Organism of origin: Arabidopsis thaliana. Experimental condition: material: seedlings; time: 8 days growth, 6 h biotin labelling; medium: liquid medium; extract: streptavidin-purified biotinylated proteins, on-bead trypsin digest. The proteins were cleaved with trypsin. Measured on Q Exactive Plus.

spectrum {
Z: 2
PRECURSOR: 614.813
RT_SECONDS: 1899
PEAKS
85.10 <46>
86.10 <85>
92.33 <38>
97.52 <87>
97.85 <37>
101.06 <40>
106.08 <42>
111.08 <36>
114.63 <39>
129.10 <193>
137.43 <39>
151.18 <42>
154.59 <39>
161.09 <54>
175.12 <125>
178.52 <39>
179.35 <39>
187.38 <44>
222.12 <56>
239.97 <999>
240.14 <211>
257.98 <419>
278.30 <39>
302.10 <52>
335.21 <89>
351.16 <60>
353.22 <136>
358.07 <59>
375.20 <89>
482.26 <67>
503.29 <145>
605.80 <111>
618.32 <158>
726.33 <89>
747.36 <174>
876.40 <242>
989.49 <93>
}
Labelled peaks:
  86.10 immonium L/I
  175.12 y1
  222.12 b2-H2O
  240.14 b2
  335.21 b3-H2O
  353.22 b3
  375.20 y3
  482.26 b4
  503.29 y4
  605.80 prec-H2O(2+)
  618.32 y5
  726.33 b6
  747.36 y6
  876.40 y7
  989.49 y8
Putative peptide: [-17.0265]-QKLEEDKAER
Estimated confidence: confident, 99%
Competing matches: none
Mods: cyclisation to pyroglutamate on the N-terminus
Monoisotopic mass: 1227.6095 Da
Bond coverage: 7 of 9
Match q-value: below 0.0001
Neutral mass: 1227.611 Da